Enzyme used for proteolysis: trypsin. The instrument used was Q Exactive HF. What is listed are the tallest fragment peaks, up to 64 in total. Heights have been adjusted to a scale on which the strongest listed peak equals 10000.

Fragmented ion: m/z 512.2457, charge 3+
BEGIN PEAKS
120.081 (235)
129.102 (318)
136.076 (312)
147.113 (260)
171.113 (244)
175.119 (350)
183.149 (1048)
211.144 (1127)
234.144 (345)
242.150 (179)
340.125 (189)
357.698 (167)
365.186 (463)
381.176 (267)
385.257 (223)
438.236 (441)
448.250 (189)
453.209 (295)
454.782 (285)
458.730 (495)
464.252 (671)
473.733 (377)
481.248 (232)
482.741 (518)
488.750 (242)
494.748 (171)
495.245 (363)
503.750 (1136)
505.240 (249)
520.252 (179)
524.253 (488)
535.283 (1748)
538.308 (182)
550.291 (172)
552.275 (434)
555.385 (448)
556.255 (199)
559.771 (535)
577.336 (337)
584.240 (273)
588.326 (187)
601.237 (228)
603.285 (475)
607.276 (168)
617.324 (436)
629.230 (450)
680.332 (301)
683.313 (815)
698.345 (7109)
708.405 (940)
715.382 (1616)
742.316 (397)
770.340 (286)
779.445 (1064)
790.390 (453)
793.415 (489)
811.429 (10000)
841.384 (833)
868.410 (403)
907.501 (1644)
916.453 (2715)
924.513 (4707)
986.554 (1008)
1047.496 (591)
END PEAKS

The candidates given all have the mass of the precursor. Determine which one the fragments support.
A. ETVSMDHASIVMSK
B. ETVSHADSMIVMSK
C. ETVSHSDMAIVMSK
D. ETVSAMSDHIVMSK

D, namely ETVSAMSDHIVMSK. How many b and y ions does each candidate match? 7 for A, 7 for B, 7 for C and 12 for D.

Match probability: 0.99
Peaks accounted for: y1 at 147.11, y2 at 234.14, y3 at 365.19, y4 at 464.25, y5 at 577.34, y6(2+) at 357.70, y8 at 916.45, y8(2+) at 458.73, y9 at 1047.50, y9(2+) at 524.25, y10(2+) at 559.77, y11(2+) at 603.29, y1-H2O at 129.10, int(SDH) at 340.13, int(SDHI) at 453.21